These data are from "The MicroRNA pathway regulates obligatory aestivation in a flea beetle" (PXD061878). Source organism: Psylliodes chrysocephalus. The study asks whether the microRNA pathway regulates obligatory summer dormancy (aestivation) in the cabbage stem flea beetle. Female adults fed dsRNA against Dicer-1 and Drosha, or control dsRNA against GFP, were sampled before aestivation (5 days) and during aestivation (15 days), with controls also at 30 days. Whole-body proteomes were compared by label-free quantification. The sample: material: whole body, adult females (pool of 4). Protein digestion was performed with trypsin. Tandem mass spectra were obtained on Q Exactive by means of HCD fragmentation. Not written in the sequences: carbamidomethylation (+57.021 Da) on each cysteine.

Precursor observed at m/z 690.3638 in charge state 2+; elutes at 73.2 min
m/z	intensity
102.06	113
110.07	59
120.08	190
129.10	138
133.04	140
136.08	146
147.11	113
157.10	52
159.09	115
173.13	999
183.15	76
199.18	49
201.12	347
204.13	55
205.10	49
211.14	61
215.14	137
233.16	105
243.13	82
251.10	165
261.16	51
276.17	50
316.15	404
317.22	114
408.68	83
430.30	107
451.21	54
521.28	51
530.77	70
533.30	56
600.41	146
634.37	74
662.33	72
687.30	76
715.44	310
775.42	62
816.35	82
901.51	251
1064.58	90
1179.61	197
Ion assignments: 147.11 -> y1+; 317.22 -> y3+; 430.30 -> y4+; 600.41 -> y6+; 715.44 -> y7+; 901.51 -> y8+; 1064.58 -> y9+; 1179.61 -> y10+; 201.12 -> b2+; 316.15 -> b3+; 129.10 -> y1-H2O+; 173.13 -> a2+; 136.08 -> imm. Y; 159.09 -> imm. W
Suggested sequence: SIDYWN[+0.9840]GILGLK 0.99
Elemental formula: C65H98N14O19
Monoisotopic mass: 1378.7133 Da
Mass error: -0.2 ppm
Matched intensity: 62%
Bond coverage: 8 of 11
From protein: VOC domain-containing protein (PSYICH_LOCUS11463, A0A9P0D3L7)
Protein positions: 151-162
Taxon: Psylliodes chrysocephalus